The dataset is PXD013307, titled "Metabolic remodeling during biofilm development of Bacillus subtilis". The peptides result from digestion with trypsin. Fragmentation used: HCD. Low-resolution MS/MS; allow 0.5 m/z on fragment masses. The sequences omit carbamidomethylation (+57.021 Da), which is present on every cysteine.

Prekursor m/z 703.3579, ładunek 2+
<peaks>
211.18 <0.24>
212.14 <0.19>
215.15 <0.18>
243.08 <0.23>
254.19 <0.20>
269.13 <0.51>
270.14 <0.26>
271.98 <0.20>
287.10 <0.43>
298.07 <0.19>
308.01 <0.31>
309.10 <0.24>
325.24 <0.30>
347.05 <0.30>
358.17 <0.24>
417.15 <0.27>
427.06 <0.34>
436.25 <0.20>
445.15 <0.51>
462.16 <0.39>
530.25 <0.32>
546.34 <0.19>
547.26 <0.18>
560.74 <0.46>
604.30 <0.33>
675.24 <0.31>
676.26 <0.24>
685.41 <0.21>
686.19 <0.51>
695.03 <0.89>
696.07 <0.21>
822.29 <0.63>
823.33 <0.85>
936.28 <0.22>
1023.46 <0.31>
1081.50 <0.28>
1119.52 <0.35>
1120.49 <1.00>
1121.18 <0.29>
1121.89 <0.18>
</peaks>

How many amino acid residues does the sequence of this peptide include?
Peptide length = 12 residues.

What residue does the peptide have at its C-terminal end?
R = arginine.

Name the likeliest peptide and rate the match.
QASPSIFEENKR - 99%

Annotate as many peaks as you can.
mz,ion
822.29,y6
269.13,b3-H2O
560.74,y9 2+
287.10,b3
1119.52,y9
604.30,y10 2+
675.24,y5
417.15,y3
546.34,y4